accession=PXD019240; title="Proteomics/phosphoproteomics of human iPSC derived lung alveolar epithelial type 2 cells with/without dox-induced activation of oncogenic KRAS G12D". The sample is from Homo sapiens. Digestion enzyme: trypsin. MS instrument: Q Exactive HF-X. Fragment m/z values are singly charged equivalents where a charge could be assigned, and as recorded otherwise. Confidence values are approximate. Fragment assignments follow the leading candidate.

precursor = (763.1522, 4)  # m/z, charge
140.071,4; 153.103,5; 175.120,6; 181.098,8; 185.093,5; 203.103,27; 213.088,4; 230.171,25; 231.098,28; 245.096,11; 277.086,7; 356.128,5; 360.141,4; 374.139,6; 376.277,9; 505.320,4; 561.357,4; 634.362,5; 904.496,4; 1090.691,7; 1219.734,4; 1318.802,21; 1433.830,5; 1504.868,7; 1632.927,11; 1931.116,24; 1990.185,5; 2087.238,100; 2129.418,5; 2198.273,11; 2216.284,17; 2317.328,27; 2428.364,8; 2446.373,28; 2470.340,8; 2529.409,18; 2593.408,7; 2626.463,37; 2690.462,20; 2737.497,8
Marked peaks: y1 +K(+229.16) = 376.28; y2 +E = 505.32; y3 +E = 634.36; y5 +K(+229.16)V = 1090.69; y6 +E = 1219.73; y7 +V = 1318.80; y8 +D = 1433.83; y9 +A = 1504.87; y11 +GA = 1632.93; y12 +K(+229.16) = 1990.19; y13 +P = 2087.24; y14 +E = 2216.28; y15 +T = 2317.33; y16 +E = 2446.37; y17 +M(+15.99) = 2593.41; y18 +P = 2690.46; b2 +TE = 231.10; b3 +E = 360.14; y14-18 = 2198.27; y16-18 = 2428.36; y17-64 = 2529.41; y18-64 = 2626.46; b2-18 = 213.09; a2 = 203.10; int. PM(+15.99) = 245.10; int. M(+15.99)E = 277.09; int. EPM(+15.99)-18 = 356.13; int. EPM(+15.99) = 374.14; whole tag = 230.17
First choice: TEEPM(+15.99)ETEPK(+229.16)GAADVEK(+229.16)VEEK(+229.16)
Confidence: medium
Close rivals: TEEP(+15.99)METEPK(+229.16)GAADVEK(+229.16)VEEK(+229.16), very low; TEEPMETEP(+15.99)K(+229.16)GAADVEK(+229.16)VEEK(+229.16), very low
Protein match: Chromodomain-helicase-DNA-binding protein 4 (CHD4, Q14839) | Protein's organism: Homo sapiens | Measured neutral mass: 3048.580 Da